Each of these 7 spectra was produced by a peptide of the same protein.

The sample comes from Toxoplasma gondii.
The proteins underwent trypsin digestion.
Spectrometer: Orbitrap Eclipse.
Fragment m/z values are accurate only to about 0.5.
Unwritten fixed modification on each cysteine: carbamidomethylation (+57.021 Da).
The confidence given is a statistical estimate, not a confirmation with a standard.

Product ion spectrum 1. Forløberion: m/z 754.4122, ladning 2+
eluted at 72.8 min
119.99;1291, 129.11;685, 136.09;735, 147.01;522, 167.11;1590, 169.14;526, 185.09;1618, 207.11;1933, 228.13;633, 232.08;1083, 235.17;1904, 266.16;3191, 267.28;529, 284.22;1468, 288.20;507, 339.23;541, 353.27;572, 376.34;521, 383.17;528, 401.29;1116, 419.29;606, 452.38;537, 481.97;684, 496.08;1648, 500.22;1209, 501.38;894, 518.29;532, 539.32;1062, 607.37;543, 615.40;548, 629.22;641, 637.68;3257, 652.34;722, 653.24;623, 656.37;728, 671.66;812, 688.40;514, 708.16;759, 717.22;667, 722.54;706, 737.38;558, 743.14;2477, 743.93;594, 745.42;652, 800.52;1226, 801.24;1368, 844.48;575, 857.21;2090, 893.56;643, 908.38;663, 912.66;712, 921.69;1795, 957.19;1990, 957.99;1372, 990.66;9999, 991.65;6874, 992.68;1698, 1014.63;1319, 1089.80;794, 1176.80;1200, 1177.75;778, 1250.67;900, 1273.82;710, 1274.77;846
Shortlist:
1. FSPSVPQLLYTQK | 0.99
Annotated peaks:
376.34 y3+
539.32 y4+
652.34 y5+
893.56 y7+
990.66 y8+
496.08 y8++
1089.80 y9+
1176.80 y10+
1273.82 y11+
637.68 y11++
235.17 b2+
419.29 b4+
518.29 b5+
615.40 b6+
129.11 y1-H2O+
401.29 b4-H2O+
500.22 b5-H2O+
207.11 a2+
745.42 precursor-H2O++
136.09 immonium Y
991.65 y8+ isotope
1177.75 y10+ isotope

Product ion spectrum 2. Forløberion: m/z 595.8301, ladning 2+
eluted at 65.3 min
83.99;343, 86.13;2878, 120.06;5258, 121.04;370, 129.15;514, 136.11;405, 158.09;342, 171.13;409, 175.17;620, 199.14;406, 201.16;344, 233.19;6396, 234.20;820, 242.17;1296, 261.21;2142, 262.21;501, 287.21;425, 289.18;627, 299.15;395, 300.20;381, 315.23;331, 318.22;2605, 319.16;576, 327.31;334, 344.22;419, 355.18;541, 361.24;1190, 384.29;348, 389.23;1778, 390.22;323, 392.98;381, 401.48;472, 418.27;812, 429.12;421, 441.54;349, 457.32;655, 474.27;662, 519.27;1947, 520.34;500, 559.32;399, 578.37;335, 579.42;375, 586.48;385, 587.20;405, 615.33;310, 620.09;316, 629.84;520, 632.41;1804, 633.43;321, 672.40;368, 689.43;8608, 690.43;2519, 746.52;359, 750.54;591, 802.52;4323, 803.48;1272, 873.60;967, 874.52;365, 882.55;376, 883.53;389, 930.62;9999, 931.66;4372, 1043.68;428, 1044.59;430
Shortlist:
1. FLGALGLTEGGR | 0.99
Annotated peaks:
175.17 y1+
289.18 y3+
418.27 y4+
519.27 y5+
632.41 y6+
689.43 y7+
802.52 y8+
873.60 y9+
930.62 y10+
1043.68 y11+
261.21 b2+
318.22 b3+
389.23 b4+
559.32 b6+
158.09 y1-NH3+
615.33 y6-NH3+
233.19 a2+
361.24 a4+
474.27 a5+
86.13 immonium L/I
390.22 b4+ isotope
520.34 y5+ isotope
633.43 y6+ isotope
690.43 y7+ isotope
803.48 y8+ isotope
931.66 y10+ isotope

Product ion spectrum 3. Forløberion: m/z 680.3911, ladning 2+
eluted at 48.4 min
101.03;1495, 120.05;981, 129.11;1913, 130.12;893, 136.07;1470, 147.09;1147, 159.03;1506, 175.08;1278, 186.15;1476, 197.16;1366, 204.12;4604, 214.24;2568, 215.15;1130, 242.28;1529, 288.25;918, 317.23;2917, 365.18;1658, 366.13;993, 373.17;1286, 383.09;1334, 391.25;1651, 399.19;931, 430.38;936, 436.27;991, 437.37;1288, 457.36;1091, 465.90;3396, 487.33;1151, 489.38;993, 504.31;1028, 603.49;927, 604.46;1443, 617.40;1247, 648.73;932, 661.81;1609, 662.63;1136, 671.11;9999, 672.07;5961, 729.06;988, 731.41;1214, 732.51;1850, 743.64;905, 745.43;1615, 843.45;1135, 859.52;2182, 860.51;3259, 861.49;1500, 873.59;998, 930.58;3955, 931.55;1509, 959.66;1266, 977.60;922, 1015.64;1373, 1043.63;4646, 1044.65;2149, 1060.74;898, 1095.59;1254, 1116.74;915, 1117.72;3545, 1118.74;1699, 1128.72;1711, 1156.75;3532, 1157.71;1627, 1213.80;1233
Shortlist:
1. RLEAFQQGLLGK | 0.99
Annotated peaks:
147.09 y1+
204.12 y2+
317.23 y3+
430.38 y4+
487.33 y5+
399.19 b3+
617.40 b5+
745.43 b6+
873.59 b7+
930.58 b8+
465.90 b8++
1043.63 b9+
1156.75 b10+
1213.80 b11+
186.15 y2-H2O+
242.28 a2+
1015.64 a9+
1128.72 a10+
129.11 a1+ or y1-H2O+
671.11 precursor-H2O++
120.05 immonium F
931.55 b8+ isotope
1044.65 b9+ isotope
1157.71 b10+ isotope

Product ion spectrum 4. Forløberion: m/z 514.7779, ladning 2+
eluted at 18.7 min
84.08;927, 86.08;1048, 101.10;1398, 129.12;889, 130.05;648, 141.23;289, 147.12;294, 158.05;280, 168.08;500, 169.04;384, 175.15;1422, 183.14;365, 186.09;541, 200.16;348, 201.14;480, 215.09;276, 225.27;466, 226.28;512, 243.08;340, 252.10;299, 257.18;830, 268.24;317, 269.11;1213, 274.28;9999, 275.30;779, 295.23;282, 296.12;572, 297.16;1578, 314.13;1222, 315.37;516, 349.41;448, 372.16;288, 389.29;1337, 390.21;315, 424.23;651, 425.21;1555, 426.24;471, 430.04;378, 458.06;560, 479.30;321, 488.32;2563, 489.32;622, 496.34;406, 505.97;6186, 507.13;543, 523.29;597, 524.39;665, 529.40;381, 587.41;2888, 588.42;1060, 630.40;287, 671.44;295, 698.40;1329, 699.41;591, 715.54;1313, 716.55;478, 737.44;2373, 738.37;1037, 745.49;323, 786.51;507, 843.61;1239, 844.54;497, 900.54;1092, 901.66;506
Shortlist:
1. QGGAQVVDVR | 0.99
Annotated peaks:
175.15 y1+
274.28 y2+
389.29 y3+
488.32 y4+
587.41 y5+
715.54 y6+
786.51 y7+
843.61 y8+
900.54 y9+
186.09 b2+
243.08 b3+
314.13 b4+
257.18 y2-NH3+
372.16 y3-NH3+
698.40 y6-NH3+
168.08 b2-H2O+
225.27 b3-H2O+
226.28 b3-NH3+
296.12 b4-H2O+
297.16 b4-NH3+
424.23 b5-H2O+
425.21 b5-NH3+
523.29 b6-H2O+
524.39 b6-NH3+
737.44 b8-H2O+
101.10 a1+
215.09 a3+
505.97 precursor-H2O++
390.21 y3+ isotope
426.24 b5-NH3+ isotope
489.32 y4+ isotope
588.42 y5+ isotope
699.41 y6-NH3+ isotope
716.55 y6+ isotope
844.54 y8+ isotope
901.66 y9+ isotope

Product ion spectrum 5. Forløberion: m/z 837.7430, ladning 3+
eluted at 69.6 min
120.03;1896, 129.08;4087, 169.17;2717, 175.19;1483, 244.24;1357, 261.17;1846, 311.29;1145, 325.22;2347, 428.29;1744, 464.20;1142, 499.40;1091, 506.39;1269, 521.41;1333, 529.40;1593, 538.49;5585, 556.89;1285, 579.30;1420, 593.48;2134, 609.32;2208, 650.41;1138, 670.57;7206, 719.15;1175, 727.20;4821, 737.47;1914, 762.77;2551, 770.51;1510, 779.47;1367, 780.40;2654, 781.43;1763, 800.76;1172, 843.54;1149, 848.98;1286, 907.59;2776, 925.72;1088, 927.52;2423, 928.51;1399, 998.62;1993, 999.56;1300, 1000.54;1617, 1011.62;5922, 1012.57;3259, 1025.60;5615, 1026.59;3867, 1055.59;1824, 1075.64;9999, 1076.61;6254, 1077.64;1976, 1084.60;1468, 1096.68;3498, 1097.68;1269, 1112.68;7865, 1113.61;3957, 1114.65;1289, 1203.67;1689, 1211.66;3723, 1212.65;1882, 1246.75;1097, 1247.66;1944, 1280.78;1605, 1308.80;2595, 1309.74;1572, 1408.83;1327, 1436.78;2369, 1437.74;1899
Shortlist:
1. SRYEMIFAGGPVQPAGLQSAM(ox)ER | 0.99
Annotated peaks:
175.19 y1+
609.32 y5+
737.47 y6+
907.59 y8+
1075.64 y10+
538.49 y10++
1203.67 y11+
244.24 b2+
780.40 b6+
927.52 b7+
998.62 b8+
1055.59 b9+
1112.68 b10+
556.89 b10++
1308.80 b12+
1436.78 b13+
719.15 b13++
593.48 y11-H2O++
650.41 b5-NH3+
1084.60 a10+
928.51 b7+ isotope
999.56 b8+ isotope
1076.61 y10+ isotope
1113.61 b10+ isotope
1309.74 b12+ isotope
1437.74 b13+ isotope

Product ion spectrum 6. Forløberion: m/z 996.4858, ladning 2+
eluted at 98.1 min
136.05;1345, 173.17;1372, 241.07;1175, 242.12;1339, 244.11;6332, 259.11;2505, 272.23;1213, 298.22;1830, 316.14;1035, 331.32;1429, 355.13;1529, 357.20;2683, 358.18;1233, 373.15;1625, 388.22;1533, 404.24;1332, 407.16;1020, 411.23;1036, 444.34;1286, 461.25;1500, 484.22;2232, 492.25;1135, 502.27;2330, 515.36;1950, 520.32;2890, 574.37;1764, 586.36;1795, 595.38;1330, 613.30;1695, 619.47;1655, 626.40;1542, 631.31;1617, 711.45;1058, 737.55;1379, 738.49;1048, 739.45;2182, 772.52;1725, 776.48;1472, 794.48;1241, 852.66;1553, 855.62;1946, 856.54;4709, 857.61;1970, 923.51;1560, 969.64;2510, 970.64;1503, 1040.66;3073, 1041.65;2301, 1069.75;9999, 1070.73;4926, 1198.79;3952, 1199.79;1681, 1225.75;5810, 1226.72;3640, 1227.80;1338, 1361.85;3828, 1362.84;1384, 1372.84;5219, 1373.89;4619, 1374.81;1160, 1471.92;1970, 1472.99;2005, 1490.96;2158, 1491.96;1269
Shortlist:
1. GGEEEEYEPSLWAALLAK | 0.99
Annotated peaks:
331.32 y3+
444.34 y4+
515.36 y5+
586.36 y6+
772.52 y7+
1069.75 y10+
1198.79 y11+
1361.85 y12+
1490.96 y13+
244.11 b3+
373.15 b4+
502.27 b5+
631.31 b6+
794.48 b7+
923.51 b8+
355.13 b4-H2O+
484.22 b5-H2O+
613.30 b6-H2O+
136.05 immonium Y
1070.73 y10+ isotope
1199.79 y11+ isotope
1362.84 y12+ isotope
1491.96 y13+ isotope

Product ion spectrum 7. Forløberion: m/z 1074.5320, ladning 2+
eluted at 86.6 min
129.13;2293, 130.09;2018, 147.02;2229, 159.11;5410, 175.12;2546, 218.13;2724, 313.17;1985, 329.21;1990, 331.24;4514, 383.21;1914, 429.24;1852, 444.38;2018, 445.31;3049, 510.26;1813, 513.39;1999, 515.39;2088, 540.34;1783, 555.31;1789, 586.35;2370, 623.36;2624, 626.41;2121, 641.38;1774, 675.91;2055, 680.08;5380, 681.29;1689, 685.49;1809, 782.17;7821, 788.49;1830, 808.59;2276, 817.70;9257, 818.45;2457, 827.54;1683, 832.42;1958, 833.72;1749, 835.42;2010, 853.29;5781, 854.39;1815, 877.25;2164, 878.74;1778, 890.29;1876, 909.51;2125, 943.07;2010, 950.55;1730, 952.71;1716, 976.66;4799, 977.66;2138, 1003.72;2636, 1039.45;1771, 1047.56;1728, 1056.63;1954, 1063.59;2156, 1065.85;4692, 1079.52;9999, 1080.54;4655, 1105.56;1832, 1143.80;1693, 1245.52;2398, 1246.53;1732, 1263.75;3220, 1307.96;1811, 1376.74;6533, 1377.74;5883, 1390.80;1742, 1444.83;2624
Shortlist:
1. RGGEEEEYEPSLWAALLAK | 0.99
Annotated peaks:
147.02 y1+
218.13 y2+
331.24 y3+
444.38 y4+
515.39 y5+
586.35 y6+
950.55 b8+
1079.52 b9+
540.34 b9++
1263.75 b11+
1376.74 b12+
782.17 b13++
817.70 b14++
909.51 b16++
313.17 y3-H2O+
383.21 b4-NH3+
641.38 b6-NH3+
1245.52 b11-H2O+
129.13 a1+ or y1-H2O+
1065.85 precursor-H2O++
159.11 immonium W
1080.54 b9+ isotope
1377.74 b12+ isotope

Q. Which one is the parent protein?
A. Apicomplexan specific, related protein (TGME49_219500, S8FZF3).

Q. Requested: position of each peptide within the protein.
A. RGGEEEEYEPSLWAALLAK (31-49), GGEEEEYEPSLWAALLAK (32-49), FSPSVPQLLYTQK (175-187), QGGAQVVDVR (442-451), RLEAFQQGLLGK (452-463), FLGALGLTEGGR (522-533), SRYEMIFAGGPVQPAGLQSAMER (564-586).

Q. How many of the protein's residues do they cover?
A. 14% coverage, from 89 of 628 residues.